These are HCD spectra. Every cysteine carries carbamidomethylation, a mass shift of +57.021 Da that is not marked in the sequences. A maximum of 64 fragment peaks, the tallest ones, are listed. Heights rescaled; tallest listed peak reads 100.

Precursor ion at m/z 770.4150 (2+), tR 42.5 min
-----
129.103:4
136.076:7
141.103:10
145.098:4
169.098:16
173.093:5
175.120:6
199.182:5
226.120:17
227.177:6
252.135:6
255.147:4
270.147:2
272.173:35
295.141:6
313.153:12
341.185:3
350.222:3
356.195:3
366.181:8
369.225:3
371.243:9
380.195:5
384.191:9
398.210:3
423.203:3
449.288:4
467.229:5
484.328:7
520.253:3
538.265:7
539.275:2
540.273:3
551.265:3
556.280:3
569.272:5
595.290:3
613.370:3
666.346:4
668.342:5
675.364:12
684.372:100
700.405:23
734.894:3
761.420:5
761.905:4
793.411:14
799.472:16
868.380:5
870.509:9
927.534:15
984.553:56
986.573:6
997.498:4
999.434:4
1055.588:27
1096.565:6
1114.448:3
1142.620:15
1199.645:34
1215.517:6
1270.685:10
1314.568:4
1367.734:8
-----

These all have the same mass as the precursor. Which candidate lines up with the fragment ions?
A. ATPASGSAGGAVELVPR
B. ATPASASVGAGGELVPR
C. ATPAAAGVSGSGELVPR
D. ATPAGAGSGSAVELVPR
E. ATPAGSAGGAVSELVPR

Answer: E

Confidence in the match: almost certain
Fragment matches:
141.103 → PA-28 internal
145.098 → a(2)
169.098 → PA internal
173.093 → b(2)
175.120 → y(1)
226.120 → PAG internal
252.135 → b(3)-18
255.147 → y(2)-17
270.147 → b(3)
272.173 → y(2)
313.153 → PAGS internal
341.185 → b(4)
371.243 → y(3)
380.195 → b(5)-18
384.191 → PAGSA internal
398.210 → b(5)
467.229 → b(6)-18
484.328 → y(4)
538.265 → b(7)-18
556.280 → b(7)
595.290 → b(8)-18
613.370 → y(5)
675.364 → y(15)-18^2
684.372 → y(15)^2
700.405 → y(6)
734.894 → y(16)^2
761.905 → precursor-17^2
799.472 → y(7)
870.509 → y(8)
927.534 → y(9)
984.553 → y(10)
1055.588 → y(11)
1142.620 → y(12)
1199.645 → y(13)
1270.685 → y(14)
1367.734 → y(15)